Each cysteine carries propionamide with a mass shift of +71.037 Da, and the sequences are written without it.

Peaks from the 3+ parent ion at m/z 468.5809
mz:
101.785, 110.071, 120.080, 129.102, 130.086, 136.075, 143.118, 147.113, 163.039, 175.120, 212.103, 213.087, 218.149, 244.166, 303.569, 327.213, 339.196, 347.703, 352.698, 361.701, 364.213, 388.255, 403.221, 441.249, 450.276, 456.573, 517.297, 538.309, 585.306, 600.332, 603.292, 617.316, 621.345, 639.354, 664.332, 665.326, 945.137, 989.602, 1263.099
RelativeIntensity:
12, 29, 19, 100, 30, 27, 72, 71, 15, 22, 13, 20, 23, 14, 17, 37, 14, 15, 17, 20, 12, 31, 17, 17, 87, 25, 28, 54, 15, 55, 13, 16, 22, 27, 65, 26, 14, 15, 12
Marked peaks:
129.102,y1-H2O+
130.086,y1-NH3+
143.118,a2+
147.113,y1+
212.103,int PN
218.149,y2+
327.213,b3+
361.701,b7-H2O++
388.255,y4+
517.297,y5+
538.309,b5+
600.332,y6-CH4SO+
617.316,y11++
621.345,b6-H2O+
639.354,b6+
664.332,y6+
Peptide: GIRPNTTM[+15.9949]EGLAK
P(correct): 99%
Close rivals: none found
Elemental formula: C58H102N18O20S; Bond coverage: 9 of 12; From protein: Acetyl-CoA acyltransferase 1 (ACAA1, Q3ZC41); Protein positions: 247-259; Species: Bos taurus; Measured neutral mass: 1402.721 Da; Peptide ends: one end was not made by the enzyme; Residues the ladder does not order: G1-I2, P4-N5, G10-L11

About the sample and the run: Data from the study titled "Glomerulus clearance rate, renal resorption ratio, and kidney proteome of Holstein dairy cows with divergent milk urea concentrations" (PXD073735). The sample is from Bos taurus. Recorded for this sample: strain: German Holstein; material: kidney cortex and medulla; medium: total mixed ration, 15% crude protein. Digested with trypsin. These spectra were measured on Q Exactive HF.